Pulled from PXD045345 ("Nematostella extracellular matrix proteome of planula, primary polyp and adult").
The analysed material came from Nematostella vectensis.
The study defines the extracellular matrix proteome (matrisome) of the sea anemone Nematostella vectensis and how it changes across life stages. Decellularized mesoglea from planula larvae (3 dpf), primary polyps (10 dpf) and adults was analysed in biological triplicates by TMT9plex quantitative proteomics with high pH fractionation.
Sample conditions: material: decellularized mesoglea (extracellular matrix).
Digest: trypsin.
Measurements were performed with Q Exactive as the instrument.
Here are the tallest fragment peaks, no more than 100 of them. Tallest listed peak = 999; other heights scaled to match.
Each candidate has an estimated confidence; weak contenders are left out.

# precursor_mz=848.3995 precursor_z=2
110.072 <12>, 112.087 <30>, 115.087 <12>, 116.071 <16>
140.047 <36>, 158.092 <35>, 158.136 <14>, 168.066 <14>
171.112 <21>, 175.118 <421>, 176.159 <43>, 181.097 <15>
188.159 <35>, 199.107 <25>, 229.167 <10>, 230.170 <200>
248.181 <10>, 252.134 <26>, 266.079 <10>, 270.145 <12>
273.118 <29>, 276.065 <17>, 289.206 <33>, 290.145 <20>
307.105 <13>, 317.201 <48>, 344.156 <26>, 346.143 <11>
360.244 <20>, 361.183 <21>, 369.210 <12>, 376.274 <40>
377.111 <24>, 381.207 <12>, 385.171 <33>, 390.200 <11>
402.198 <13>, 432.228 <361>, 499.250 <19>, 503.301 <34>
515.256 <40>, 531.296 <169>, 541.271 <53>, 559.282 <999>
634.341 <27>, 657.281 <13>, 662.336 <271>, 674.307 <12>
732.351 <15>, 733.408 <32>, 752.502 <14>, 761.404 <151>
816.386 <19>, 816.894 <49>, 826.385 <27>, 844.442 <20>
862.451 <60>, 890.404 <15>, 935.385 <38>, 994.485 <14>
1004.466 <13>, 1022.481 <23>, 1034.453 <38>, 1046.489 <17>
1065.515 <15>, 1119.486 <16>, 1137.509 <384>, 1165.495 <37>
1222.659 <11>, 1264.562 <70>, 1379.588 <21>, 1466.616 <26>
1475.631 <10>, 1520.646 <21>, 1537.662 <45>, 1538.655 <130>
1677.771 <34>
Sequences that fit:
1) [TMT6plex]-SDVMVTC[Carbamidomethyl]DPTADR - 0.99
PTMs: a TMT 6/10/11-plex tag on the N-terminus and carbamidomethylation on C7 | Theoretical neutral mass: 1694.7807 Da | Intensity explained: 82% | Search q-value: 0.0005 | Protein's organism: Nematostella vectensis | Observed mass: 1694.784 Da | Order not shown by the fragments: P9-T10
Annotated peaks: {"175.118": "y1", "290.145": "y2", "361.183": "y3", "559.282": "y5", "674.307": "y6", "935.385": "y8", "1034.453": "y9", "1165.495": "y10", "1264.562": "y11", "1379.588": "y12", "317.201": "b1", "432.228": "b2", "531.296": "b3", "662.336": "b4", "761.404": "b5", "862.451": "b6", "1022.481": "b7", "1137.509": "b8", "158.092": "y1-NH3", "273.118": "y2-NH3", "344.156": "y3-NH3", "541.271": "y5-H2O", "657.281": "y6-NH3", "844.442": "b6-H2O", "1004.466": "b7-H2O", "289.206": "a1", "503.301": "a3", "634.341": "a4", "733.408": "a5", "994.485": "a7", "171.112": "int(PT-CO)", "181.097": "int(PT-H2O)", "199.107": "int(PT)", "252.134": "int(PTA-H2O)", "270.145": "int(PTA)", "276.065": "int(C[Carbamidomethyl]D)", "346.143": "int(DVM)", "377.111": "int(TC[Carbamidomethyl]D)", "385.171": "int(DPTA)", "112.087": "imm. R-NH3", "230.170": "tag ion"}